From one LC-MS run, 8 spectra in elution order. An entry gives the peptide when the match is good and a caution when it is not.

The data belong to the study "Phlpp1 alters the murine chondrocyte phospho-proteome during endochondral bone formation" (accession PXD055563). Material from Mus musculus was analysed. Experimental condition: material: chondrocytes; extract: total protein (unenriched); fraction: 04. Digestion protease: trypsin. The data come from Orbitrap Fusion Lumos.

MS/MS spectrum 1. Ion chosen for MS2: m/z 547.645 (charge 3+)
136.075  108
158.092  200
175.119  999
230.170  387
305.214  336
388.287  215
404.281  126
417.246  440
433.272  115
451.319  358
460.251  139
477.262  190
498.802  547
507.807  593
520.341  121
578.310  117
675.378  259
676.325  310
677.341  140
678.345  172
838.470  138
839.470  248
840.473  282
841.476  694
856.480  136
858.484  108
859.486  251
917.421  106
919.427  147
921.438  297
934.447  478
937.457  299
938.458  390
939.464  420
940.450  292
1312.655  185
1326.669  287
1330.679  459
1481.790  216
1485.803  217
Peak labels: none made
Putative peptide: no reliable match

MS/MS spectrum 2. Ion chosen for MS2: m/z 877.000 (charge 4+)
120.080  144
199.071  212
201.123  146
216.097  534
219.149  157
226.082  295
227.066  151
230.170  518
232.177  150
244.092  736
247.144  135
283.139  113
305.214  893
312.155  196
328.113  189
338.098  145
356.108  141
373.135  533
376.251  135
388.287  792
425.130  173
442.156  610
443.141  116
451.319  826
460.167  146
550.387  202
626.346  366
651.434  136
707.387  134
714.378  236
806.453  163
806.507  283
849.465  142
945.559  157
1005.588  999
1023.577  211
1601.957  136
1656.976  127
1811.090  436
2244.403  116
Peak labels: 451.319 y1, 550.387 y2, 651.434 y3, 1005.588 y6, 1811.090 y10, 244.092 b2, 373.135 b3, 460.167 b4, 226.082 b2-H2O, 227.066 b2-NH3, 356.108 b3-NH3, 442.156 b4-H2O, 443.141 b4-NH3, 216.097 a2, 201.123 SL internal, 219.149 VF-CO internal, 247.144 VF internal, 806.507 K[TMTpro]PIY internal, 120.080 imm F, 305.214 whole tag
Putative peptide: NEESLVFVQTDK[TMTpro]PIYK[TMTpro]PEQTVK[TMTpro]
Probability: 0.90
Formula: C141[13C]21H261N31[15N]6O47
Intensity explained: 63%

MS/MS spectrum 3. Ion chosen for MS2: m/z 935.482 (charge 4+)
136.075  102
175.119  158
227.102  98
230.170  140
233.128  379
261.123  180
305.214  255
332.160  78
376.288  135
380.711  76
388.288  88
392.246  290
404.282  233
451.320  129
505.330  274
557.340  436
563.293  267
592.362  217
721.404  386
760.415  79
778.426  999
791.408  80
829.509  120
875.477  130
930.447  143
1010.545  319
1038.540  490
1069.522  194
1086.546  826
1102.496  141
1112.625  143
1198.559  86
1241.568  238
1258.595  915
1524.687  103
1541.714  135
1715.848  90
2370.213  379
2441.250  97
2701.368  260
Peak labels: 175.119 y1, 563.293 y5, 1086.546 y9, 1258.595 y11, 1541.714 y14, 2370.213 y19, 2441.250 y20, 2701.368 y22, 392.246 b1, 505.330 b2, 592.362 b3, 721.404 b4, 778.426 b5, 875.477 b6, 1038.540 b7, 1069.522 y9-NH3, 1241.568 y11-NH3, 1524.687 y14-NH3, 760.415 b5-H2O, 1010.545 a7, 227.102 PE internal, 233.128 PY-CO internal, 261.123 PY internal, 332.160 PYA internal, 829.509 PELGK[TMTpro] internal, 136.075 imm Y, 305.214 whole tag
Putative peptide: [TMTpro]-SLSEGPYPYAPELGK[TMTpro]PAN[Deamidated]GDFGYRPAGYR
Probability: 0.98
Formula: C159[13C]14H254N38[15N]4O50
Intensity explained: 81%

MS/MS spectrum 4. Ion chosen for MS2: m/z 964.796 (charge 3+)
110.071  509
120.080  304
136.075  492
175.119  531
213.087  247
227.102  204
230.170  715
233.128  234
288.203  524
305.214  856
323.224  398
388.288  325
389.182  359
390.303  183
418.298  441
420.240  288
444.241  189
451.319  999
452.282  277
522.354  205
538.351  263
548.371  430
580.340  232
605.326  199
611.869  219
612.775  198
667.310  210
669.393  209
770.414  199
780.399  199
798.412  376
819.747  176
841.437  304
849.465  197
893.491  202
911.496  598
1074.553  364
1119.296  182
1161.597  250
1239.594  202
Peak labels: 451.319 y1, 538.351 y2, 669.393 y3, 841.437 y5, 452.282 b1, 580.340 b2, 798.412 b4, 911.496 b5, 1074.553 b6, 780.399 b4-H2O, 893.491 b5-H2O, 770.414 a4, 120.080 imm F, 136.075 imm Y, 305.214 whole tag
Putative peptide: [TMTpro]-FQMSLYPDATEGENYGDMSK[TMTpro] as its M+1 isotope
Probability: 0.90
Formula: C114[13C]14H193N25[15N]4O42S2
Intensity explained: 44%

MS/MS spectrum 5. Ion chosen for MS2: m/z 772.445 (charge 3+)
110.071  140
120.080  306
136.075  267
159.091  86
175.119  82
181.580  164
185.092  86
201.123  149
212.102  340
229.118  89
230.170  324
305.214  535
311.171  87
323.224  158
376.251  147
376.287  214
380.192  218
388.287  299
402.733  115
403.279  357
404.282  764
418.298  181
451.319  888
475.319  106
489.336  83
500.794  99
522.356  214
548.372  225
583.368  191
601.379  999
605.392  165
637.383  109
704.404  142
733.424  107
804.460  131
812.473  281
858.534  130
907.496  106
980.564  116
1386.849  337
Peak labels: 451.319 y1, 522.356 y2, 637.383 y3, 907.496 y15++, 404.282 b1, 733.424 b4, 804.460 b5, 376.287 a1, 305.214 whole tag
Putative peptide: [TMTpro]-VPTMALTVGVGTVM[Oxidation]DAK[TMTpro] as its M+1 isotope
Probability: 0.75

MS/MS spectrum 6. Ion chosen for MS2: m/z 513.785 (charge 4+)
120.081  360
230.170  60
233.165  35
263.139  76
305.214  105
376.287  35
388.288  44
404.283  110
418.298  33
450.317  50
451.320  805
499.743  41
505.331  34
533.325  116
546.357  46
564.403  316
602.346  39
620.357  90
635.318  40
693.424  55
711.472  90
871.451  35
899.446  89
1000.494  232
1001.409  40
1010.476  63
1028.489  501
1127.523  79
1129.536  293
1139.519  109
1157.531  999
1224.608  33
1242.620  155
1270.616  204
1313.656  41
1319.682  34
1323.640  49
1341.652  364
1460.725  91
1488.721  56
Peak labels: 451.320 y1, 564.403 y2, 711.472 y3, 1319.682 y8, 404.283 b1, 533.325 b2, 620.357 b3, 1028.489 b6, 1157.531 b7, 1270.616 b8, 1341.652 b9, 1488.721 b10, 602.346 b3-H2O, 1010.476 b6-H2O, 1139.519 b7-H2O, 1323.640 b9-H2O, 376.287 a1, 505.331 a2, 1000.494 a6, 1129.536 a7, 1242.620 a8, 1313.656 a9, 1460.725 a10, 120.081 imm F, 305.214 whole tag
Putative peptide: [TMTpro]-VESLQEEIAFLK[TMTpro] with a calcium ion in place of two protons (+37.947 Da) (unlocalised)
Probability: 0.90

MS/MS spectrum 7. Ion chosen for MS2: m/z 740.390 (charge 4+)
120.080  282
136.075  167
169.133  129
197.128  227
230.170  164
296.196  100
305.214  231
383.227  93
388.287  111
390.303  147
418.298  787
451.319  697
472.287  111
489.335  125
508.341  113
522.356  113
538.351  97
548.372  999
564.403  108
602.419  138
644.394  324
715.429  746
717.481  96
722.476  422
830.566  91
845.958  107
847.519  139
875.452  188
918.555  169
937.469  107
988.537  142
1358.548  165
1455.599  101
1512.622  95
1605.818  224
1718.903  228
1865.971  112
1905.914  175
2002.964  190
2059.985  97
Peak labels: 451.319 y1, 548.372 y2, 1905.914 y14, 2002.964 y15, 2059.985 y16, 418.298 b1, 644.394 b3, 715.429 b4, 1605.818 b13, 1718.903 b14, 1865.971 b15, 390.303 a1, 120.080 imm F, 305.214 whole tag
Putative peptide: [TMTpro]-IPEALAGPPNDFGLFLSDDDPK[TMTpro] + a sodium ion in place of a proton (+21.982 Da) (site open)
Probability: 0.90

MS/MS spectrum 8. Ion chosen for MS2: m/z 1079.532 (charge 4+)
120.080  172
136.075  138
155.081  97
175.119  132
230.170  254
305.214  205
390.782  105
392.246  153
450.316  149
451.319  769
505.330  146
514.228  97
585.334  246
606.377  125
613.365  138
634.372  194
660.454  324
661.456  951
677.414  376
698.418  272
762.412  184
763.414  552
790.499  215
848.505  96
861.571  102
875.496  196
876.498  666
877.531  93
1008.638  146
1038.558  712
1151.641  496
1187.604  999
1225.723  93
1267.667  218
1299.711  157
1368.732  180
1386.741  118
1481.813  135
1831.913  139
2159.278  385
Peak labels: 175.119 y1, 585.334 y5, 698.418 y6, 1187.604 y10, 1831.913 y16, 606.377 b3, 677.414 b4, 790.499 b5, 877.531 b6, 1267.667 b10, 120.080 imm F, 136.075 imm Y, 305.214 whole tag
Putative peptide: [TMTpro]-TLSAISSSTDPTSYDGFGPFM[Oxidation]PGFETIPYNDLPALER as its M+1 isotope
Probability: 0.45
Competing matches: [TMTpro]-TLSAISSSTDPTSYDGFGPFMP[Oxidation]GFETIPYNDLPALER as its M+1 isotope 0.15; [TMTpro]-TLSAISSSTDP[Oxidation]TSYDGFGPFMPGFETIPYNDLPALER as its M+1 isotope 0.15; [TMTpro]-TLSAISSSTDPTSYDGFGP[Oxidation]FMPGFETIPYNDLPALER as its M+1 isotope 0.15